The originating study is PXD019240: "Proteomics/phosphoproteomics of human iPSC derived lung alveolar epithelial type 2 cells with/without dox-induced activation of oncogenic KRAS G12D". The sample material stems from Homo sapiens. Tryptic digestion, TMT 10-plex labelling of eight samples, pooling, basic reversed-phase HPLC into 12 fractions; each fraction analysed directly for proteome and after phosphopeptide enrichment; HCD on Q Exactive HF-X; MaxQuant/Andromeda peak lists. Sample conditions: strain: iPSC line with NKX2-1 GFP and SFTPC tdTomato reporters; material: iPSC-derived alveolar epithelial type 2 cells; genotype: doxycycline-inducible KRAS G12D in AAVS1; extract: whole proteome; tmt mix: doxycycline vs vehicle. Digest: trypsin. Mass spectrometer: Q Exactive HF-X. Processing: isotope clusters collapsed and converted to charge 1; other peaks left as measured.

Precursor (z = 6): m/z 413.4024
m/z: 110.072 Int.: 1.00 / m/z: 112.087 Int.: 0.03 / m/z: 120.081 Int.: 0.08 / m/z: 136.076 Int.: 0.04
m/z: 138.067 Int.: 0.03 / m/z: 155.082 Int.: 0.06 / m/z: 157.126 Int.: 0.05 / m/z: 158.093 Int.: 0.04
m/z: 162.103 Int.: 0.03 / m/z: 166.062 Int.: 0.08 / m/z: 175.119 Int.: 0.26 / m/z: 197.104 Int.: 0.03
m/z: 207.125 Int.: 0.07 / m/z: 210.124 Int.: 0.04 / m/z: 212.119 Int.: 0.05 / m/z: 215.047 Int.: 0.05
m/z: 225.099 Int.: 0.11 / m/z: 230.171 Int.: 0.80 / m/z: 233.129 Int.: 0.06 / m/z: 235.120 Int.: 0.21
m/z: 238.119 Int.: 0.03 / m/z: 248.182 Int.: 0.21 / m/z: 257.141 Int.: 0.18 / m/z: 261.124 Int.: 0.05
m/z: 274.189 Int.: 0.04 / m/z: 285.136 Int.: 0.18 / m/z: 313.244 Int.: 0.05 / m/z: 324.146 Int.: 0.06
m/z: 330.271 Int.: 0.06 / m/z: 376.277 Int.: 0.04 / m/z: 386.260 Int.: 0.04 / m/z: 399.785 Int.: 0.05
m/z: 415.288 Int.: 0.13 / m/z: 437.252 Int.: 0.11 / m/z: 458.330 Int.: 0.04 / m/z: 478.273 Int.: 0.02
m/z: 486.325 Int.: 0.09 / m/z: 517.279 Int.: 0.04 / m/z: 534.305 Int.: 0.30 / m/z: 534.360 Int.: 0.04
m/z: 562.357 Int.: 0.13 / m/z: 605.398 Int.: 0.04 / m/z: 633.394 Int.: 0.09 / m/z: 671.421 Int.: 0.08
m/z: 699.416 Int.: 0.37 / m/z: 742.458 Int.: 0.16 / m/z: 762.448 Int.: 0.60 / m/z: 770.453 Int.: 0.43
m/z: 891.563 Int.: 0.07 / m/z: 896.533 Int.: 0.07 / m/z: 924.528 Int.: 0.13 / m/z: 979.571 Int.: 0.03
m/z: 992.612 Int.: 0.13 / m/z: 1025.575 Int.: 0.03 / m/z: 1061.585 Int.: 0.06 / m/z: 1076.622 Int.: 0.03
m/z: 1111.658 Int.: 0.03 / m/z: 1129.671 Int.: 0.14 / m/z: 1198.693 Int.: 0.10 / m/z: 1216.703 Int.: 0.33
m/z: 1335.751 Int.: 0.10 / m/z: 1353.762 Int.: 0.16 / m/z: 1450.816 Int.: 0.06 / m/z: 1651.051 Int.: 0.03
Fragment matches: Imm-H = 110.072, Imm-R-NH3 = 112.087, Imm-F = 120.081, Imm-Y = 136.076, int PG = 155.082, y1-NH3 = 158.093, y1 = 175.119, int HS-CO = 197.104, int PH-CO = 207.125, int HS = 225.099, intact tag = 230.171, int PY-CO = 233.129, int PH = 235.120, a2 = 257.141, int PY = 261.124, y2 = 274.189, b2 = 285.136, b3-H2O = 324.146, int GK(tmt) = 415.288, y3 = 437.252, int GK(tmt)A = 486.325, y4-NH3 = 517.279, y4 = 534.305, int FGK(tmt) = 562.357, int FGK(tmt)A = 633.394, a4 = 671.421, b4 = 699.416, a5 = 742.458, b5 = 770.453, y5 = 891.563, a7 = 896.533, b7 = 924.528, y6 = 992.612, b8 = 1025.575, y7-H2O = 1111.658, y7 = 1129.671, y8-H2O = 1198.693, y8 = 1216.703, y9-H2O = 1335.751, y9 = 1353.762, y10 = 1450.816
Leading candidate: HFGK(tmt)APGTPHSHTK(tmt)PYVR
Match probability: 99%
Molecular formula: C108[13C]8H177N31[15N]2O27 | Calculated monoisotopic mass: 2474.3701 Da | Intensity explained: 79% | From protein: Large ribosomal subunit protein eL18 (RPL18, Q07020) | Taxon: Homo sapiens | Measured neutral mass: 2474.371 Da | Order not shown by the fragments: H1-F2, G3-K4, P6-G7